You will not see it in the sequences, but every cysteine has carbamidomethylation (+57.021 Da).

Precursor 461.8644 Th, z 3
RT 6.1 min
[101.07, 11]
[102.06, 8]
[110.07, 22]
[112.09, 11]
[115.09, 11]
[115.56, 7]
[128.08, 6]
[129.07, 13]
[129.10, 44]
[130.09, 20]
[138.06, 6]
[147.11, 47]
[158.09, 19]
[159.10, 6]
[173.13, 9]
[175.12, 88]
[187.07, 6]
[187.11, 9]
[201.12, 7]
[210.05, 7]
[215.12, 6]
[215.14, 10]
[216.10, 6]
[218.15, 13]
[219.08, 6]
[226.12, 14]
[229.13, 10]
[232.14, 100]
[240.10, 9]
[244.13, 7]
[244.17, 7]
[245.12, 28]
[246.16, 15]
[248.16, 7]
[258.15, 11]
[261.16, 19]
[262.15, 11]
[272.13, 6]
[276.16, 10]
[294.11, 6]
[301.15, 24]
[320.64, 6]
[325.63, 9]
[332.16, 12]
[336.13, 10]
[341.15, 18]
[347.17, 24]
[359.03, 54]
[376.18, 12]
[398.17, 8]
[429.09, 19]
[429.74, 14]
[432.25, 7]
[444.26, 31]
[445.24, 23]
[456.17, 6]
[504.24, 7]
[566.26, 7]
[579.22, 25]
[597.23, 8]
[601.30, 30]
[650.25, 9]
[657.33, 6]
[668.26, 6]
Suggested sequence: ESHENADPQDNK
Confidence in the match: very strong
Other possibilities: none
PTMs: none; Monoisotopic mass: 1382.5699 Da; Mass error: +1.1 ppm; Explained intensity: 32%; Bond coverage: 7 of 11; Species: Caenorhabditis elegans; Precursor neutral mass: 1382.571 Da
Assigned peaks:
| m/z | ion |
|---|---|
| 101.07 | Q immonium |
| 102.06 | a1 |
| 110.07 | H immonium |
| 129.10 | y1-H2O |
| 130.09 | y1-NH3 |
| 147.11 | y1 |
| 261.16 | y2 |
| 301.15 | y5++ |
| 325.63 | b6-H2O++ |
| 336.13 | b3-H2O |
| 341.15 | internal DPQ |
| 376.18 | y3 |
| 456.17 | internal DPQD |
| 504.24 | y4 |
| 579.22 | b5-H2O |
| 597.23 | b5 |
| 601.30 | y5 |
| 650.25 | b6-H2O |
| 668.26 | b6 |

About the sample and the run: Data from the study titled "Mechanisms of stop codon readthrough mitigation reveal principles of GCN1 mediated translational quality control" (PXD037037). Organisms in this study: Caenorhabditis elegans and Homo sapiens. The protease used was trypsin. Instrument = Q Exactive HF; fragmentation = HCD.